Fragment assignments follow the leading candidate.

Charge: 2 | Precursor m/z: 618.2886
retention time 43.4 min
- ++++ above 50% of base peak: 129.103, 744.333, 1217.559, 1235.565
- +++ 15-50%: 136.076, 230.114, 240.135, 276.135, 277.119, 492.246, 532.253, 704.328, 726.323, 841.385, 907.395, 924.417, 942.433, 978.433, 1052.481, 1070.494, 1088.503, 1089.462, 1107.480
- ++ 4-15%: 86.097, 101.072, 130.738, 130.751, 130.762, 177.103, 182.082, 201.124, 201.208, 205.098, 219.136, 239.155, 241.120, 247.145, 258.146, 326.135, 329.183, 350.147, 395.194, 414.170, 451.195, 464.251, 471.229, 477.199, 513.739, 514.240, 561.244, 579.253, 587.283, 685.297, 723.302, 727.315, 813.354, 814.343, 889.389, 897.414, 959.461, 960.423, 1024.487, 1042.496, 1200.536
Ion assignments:
395.194	y3
532.253	y4
744.333	y6
907.395	y7
978.433	y8
1107.480	y9
258.146	b2
329.183	b3
492.246	b4
704.328	b6
841.385	b7
942.433	b8
1070.494	b9
276.135	y2-H2O
277.119	y2-NH3
514.240	y4-H2O
726.323	y6-H2O
889.389	y7-H2O
960.423	y8-H2O
1089.462	y9-H2O
240.135	b2-H2O
241.120	b2-NH3
924.417	b8-H2O
1052.481	b9-H2O
464.251	a4
1042.496	a9
1235.565	parent
230.114	internal TQ
350.147	internal PDH
451.195	internal PDHT
579.253	internal PDHTQ
101.072	Q immonium
136.076	Y immonium
Proposed sequence: KEAYPDHTQF [very strong]
Chemical formula: C56H78N14O18 | Mass error: +0.6 ppm | Share of listed intensity explained: 66% | Bonds covered: 8 of 9 | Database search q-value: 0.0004 | Source protein: Thymocyte nuclear protein 1 (THYN1, Q9P016) | Position in protein: 131-140 | Taxon: Homo sapiens | Residues whose order the peaks leave open: P5-D6

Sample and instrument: Derived from Homo sapiens. Conditions of this sample: material: xenograft tumor from NSG mouse; clinical group: acute myeloid leukemia; extract: MHC class I peptides. Measurement was carried out with no protease digestion. MS/MS acquired on Q Exactive HF.